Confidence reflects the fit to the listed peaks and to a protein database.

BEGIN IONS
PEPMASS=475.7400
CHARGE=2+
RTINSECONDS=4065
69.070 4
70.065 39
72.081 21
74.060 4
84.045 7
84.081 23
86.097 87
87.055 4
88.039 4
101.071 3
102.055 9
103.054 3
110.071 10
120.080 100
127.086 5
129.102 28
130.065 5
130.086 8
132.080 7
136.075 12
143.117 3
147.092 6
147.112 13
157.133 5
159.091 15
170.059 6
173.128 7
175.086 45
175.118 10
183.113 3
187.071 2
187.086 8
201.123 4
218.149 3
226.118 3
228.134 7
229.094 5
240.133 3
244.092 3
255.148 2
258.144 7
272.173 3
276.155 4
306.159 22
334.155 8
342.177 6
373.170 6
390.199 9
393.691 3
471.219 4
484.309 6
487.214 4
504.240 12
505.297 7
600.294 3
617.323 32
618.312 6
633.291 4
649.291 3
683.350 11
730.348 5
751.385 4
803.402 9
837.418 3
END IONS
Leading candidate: FWLNNEK
Estimated confidence: almost certain
Mods: none
Monoisotopic mass: 949.4658 Da
Mass error: -0.3 ppm
From protein: Protein 4.1 homolog,Cytoskeletal protein 4.1,Band 4.1-like protein 1,Band 4.1-like protein 2,Protein 4.1,Band 4.1-like protein 3 (MEDL_32026, A0A8S3SC82)
Species: Mytilus edulis
Annotated peaks: y1 = 147.112 | y2 = 276.155 | y3 = 390.199 | y4 = 504.240 | y5 = 617.323 | y6 = 803.402 | b2 = 334.155 | y1-H2O = 129.102 | y1-NH3 = 130.086 | y2-H2O = 258.144 | y3-NH3 = 373.170 | y4-NH3 = 487.214 | y5-NH3 = 600.294 | y6-NH3^2 = 393.691 | a2 = 306.159 | internal LN = 228.134 | internal NN = 229.094 | internal NE = 244.092 | internal LNN = 342.177 | internal LNNE = 471.219 | imm. E-H2O = 84.045 | imm. K-NH3 = 84.081 | imm. L/I = 86.097 | imm. N = 87.055 | imm. E = 102.055 | imm. F = 120.080 | imm. W = 159.091

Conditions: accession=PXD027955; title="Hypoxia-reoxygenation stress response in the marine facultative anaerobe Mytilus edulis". The material is from Mytilus edulis. Sample details: material: digestive gland mitochondria; extract: phosphoprotein enrichment; treatment: hypoxia-reoxygenation (10 min anoxia, 15 min reoxygenation). Peptides were generated by digestion with trypsin. MS used: Q Exactive.